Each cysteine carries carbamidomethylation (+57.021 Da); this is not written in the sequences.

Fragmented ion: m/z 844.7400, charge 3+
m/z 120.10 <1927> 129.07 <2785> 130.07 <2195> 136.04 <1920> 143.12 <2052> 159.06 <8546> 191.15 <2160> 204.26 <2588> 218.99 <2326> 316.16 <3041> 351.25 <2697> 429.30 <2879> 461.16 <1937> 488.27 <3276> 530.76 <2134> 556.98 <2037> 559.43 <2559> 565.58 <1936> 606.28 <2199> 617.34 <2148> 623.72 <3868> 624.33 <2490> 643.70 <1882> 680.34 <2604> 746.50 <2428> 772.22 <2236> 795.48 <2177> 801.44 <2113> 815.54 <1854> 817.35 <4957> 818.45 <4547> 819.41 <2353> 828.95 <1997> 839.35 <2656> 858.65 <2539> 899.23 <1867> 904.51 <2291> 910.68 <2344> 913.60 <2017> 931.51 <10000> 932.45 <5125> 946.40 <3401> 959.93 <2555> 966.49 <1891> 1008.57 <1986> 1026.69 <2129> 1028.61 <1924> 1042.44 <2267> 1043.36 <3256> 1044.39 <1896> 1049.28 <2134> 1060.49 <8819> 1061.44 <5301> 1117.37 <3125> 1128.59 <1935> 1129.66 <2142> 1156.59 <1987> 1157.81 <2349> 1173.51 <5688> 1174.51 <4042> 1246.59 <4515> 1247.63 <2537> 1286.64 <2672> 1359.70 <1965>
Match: SMGGKEDLIWELLNQ(+0.98)AQ(+0.98)EHFGK (0.95)
Monoisotopic mass: 2531.2002 Da
Matched intensity: 62%
Backbone bonds with an ion: 14 of 21
Protein match: Serotransferrin (TF, P02787)
Organism: Homo sapiens
Neutral mass: 2531.198 Da
Order taken from the database: S1-M2, G3-K5, E6-I9, G21-K22
Ion assignments: y2 = 204.26; y3 = 351.25; y4 = 488.27; y5 = 617.34; y6 = 746.50; y7 = 817.35; y8 = 946.40; y9 = 1060.49; y9++ = 530.76; y10 = 1173.51; y11 = 1286.64; y11++ = 643.70; y20++ = 1157.81; y20+++ = 772.22; b2 = 218.99; b5 = 461.16; b9 = 931.51; b10++ = 559.43; b11 = 1246.59; b11++ = 623.72; b12 = 1359.70; b12++ = 680.34; b15++ = 858.65; y1-H2O = 129.07; y9-H2O = 1042.44; a2 = 191.15; y13++ or b8-NH3 = 801.44; imm. F = 120.10; imm. W = 159.06; b9 13C = 932.45; y9 13C = 1061.44; y10 13C = 1174.51; b11 13C = 1247.63

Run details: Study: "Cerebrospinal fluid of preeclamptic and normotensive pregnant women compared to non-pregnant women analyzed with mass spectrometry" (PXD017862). Biological source: Homo sapiens. Sample conditions: material: cerebrospinal fluid. Proteins were digested with trypsin. Setup: Orbitrap Fusion Lumos, HCD. Fragments were measured at unit resolution, so match them within 0.5 m/z.